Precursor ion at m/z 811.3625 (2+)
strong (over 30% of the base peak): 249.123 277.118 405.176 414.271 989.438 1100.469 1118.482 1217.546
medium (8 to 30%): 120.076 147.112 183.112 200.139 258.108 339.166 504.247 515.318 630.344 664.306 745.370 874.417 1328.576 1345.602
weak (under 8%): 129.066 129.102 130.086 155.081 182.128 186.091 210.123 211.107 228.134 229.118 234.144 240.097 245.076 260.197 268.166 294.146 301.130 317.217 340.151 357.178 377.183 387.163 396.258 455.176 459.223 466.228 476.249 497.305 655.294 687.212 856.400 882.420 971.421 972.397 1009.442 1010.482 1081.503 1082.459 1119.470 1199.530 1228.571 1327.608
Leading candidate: FEQVEDEDDTPGLK
Certainty: confident, 99%
Modifications: none
Monoisotopic mass: 1620.7155 Da
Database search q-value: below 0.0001
Protein: Endocytosis protein 3 (SMACR_01000, A0A8S8ZLS1)
Protein positions: 114-127
Protein's organism: Sordaria macrospora
Precursor neutral mass: 1620.710 Da
Ions assigned: 147.11 y1 +K; 260.20 y2 +L; 317.22 y3 +G; 414.27 y4 +P; 515.32 y5 +T; 630.34 y6 +D; 745.37 y7 +D; 874.42 y8 +E; 989.44 y9 +D; 1118.48 y10 +E; 1217.55 y11 +V; 1345.60 y12 +Q; 277.12 b2 +FE; 405.18 b3 +Q; 504.25 b4 +V; 129.10 y1-H2O; 130.09 y1-NH3; 396.26 y4-H2O; 497.31 y5-H2O; 856.40 y8-H2O; 971.42 y9-H2O; 1100.47 y10-H2O; 1199.53 y11-H2O; 1327.61 y12-H2O; 1328.58 y12-NH3; 664.31 y12-H2O^2+; 387.16 b3-H2O; 249.12 a2; 377.18 a3; 476.25 a4; 155.08 int(PG); 200.14 int(QV-CO); 211.11 int(VE-H2O); 228.13 int(QV); 229.12 int(VE); 240.10 int(EQ-H2O); 245.08 int(ED); 258.11 int(EQ); 268.17 int(PGL); 339.17 int(EQV-H2O); 357.18 int(EQV)

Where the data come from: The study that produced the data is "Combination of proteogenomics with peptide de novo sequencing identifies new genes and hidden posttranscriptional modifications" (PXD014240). The sample originates from Sordaria macrospora. Experimental condition: strain: R19027 (wild type); genotype: wild type; genome: PRJNA391581; material: mycelium; time: 7 days; medium: BMM liquid medium; method: trypsin digestion, pH 8. enzyme=trypsin.